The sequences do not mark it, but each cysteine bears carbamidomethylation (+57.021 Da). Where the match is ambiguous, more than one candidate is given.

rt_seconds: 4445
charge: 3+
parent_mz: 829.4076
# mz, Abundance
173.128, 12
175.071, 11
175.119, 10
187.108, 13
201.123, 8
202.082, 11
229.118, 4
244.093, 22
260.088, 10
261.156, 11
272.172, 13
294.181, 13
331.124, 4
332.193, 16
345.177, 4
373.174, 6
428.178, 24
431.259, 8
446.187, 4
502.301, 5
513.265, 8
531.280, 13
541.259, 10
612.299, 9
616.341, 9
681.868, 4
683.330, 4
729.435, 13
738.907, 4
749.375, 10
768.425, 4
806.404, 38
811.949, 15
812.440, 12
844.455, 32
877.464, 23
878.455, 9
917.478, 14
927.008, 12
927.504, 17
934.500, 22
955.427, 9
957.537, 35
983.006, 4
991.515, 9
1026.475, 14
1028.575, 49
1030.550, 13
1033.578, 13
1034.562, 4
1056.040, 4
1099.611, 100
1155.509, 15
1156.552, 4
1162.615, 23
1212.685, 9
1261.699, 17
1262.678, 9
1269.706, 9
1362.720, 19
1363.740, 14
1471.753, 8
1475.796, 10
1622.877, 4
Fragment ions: 294.18 y2 | 749.38 y6 | 806.40 y7 | 934.50 y8 | 1033.58 y9 | 1162.62 y10 | 1261.70 y11 | 1362.72 y12 | 681.87 y12^2 | 1475.80 y13 | 1622.88 y14 | 811.95 y14^2 | 877.46 y15^2 | 927.01 y16^2 | 991.52 y17^2 | 1056.04 y18^2 | 175.07 b2 | 917.48 y8-17 | 983.01 y17-17^2 | 244.09 b3-18 | 331.12 internal-SNE | 927.50 y16^2 iso1
Peptide: SSSNEEVMFLTVQ(deam)VKGPTQEFK [very strong]
Molecular formula: C109H172N26O38S | Monoisotopic mass: 2485.2047 Da | Precursor mass error: -1.5 ppm | Explained intensity: 35% | Bond coverage: 15 of 21 | Species: Homo sapiens | Order taken from the database: S3-N4, P17-E20, F21-K22

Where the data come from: Organism(s): Homo sapiens. Sample details: material: depleted plasma; treatment: adalimumab; clinical group: axial spondyloarthritis, non-responder. Protein digestion was performed with trypsin. Data acquired on Q Exactive HF.